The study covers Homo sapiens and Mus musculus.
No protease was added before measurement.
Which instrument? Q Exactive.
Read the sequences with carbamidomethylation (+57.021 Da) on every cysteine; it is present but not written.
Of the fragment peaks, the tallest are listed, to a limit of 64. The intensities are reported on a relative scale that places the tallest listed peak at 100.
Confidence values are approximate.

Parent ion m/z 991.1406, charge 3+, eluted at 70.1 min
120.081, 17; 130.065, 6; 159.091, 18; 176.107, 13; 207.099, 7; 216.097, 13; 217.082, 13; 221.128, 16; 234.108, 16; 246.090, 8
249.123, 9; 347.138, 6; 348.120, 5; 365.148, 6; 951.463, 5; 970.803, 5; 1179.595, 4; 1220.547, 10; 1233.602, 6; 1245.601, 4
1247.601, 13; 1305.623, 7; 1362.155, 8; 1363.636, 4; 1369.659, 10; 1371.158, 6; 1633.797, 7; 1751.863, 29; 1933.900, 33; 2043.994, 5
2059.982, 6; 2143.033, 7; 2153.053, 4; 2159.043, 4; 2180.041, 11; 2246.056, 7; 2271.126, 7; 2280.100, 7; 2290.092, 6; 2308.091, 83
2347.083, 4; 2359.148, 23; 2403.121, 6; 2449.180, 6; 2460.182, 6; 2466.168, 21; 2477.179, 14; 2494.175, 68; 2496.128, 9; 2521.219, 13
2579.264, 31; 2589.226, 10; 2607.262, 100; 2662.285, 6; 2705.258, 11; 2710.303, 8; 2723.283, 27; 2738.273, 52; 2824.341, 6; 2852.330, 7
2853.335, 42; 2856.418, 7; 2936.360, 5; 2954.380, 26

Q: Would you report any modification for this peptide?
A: The answer is no.

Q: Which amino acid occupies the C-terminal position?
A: Threonine, i.e. T.

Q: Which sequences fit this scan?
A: FTSDYSKYLDSRRAQDFVQWLMNT, very high

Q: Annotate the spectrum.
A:
Imm-F	120.081
Imm-W	159.091
y2-H2O	216.097
y2-NH3	217.082
a2	221.128
y2	234.108
int(MN)	246.090
b2	249.123
y3-H2O	347.138
y3-NH3	348.120
y3	365.148
y19++	1179.595
b10	1220.547
b20++	1247.601
y22++	1362.155
b22++	1369.659
y14	1751.863
b16	1933.900
y17	2143.033
b18	2180.041
y18	2271.126
a19	2280.100
b19-H2O	2290.092
b19	2308.091
a20	2466.168
b20	2494.175
y20	2521.219
a21	2579.264
b21-H2O	2589.226
b21	2607.262
y22-H2O	2705.258
a22	2710.303
y22	2723.283
b22	2738.273
y23	2824.341
b23	2852.330